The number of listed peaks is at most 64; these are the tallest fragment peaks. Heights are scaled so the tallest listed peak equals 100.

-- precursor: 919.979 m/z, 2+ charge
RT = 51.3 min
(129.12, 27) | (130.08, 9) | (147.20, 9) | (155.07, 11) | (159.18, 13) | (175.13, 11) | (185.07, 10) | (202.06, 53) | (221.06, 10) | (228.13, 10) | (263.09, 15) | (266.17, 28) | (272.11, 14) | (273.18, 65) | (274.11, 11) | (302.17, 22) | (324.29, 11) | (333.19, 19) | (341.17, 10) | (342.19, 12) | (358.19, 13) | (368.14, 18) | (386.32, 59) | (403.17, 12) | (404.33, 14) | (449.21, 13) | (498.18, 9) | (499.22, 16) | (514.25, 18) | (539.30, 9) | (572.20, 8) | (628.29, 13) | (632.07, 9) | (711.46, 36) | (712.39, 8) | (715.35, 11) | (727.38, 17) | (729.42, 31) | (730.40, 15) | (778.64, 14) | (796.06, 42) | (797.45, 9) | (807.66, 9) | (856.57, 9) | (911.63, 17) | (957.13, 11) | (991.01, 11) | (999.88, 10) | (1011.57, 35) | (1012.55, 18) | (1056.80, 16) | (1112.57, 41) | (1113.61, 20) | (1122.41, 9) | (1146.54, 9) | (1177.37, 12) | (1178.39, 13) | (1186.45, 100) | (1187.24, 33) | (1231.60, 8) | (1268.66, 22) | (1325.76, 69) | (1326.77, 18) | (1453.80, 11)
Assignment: TFHQGGVTGGADIVGGLPR
Estimated probability: 0.99
Lower-ranked matches: nothing close
Modifications: none; Monoisotopic mass: 1837.9435 Da; Intensity explained: 41%; Cleavages seen: 12 of 18; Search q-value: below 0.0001; Measured neutral mass: 1837.943 Da
Fragment annotation: y1 at 175.13, a2 at 221.06, y2 at 272.11, a3 at 358.19, b3-H2O at 368.14, b3 at 386.32, y9²⁺ at 449.21, y5 at 499.22, b4 at 514.25, b6 at 628.29, y7 at 711.46, y7 13C at 712.39, b7 at 727.38, y17²⁺ at 796.06, y11 at 1011.57, y11 13C at 1012.55, y12 at 1112.57, y12 13C at 1113.61, y14 at 1268.66, y15 at 1325.76, y15 13C at 1326.77, y16 at 1453.80

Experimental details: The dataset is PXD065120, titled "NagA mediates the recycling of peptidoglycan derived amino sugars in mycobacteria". The origin of the sample is Mycolicibacterium smegmatis. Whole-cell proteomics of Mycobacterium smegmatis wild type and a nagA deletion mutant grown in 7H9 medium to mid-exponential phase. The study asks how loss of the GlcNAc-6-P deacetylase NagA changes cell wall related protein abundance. Sample conditions: material: whole cells; medium: Middlebrook 7H9; time: mid-exponential phase (OD600 0.8); genotype: nagA deletion mutant. The proteins had been digested by trypsin. Instrument = Orbitrap Fusion. Fragments were measured at unit resolution, so match them within 0.5 m/z.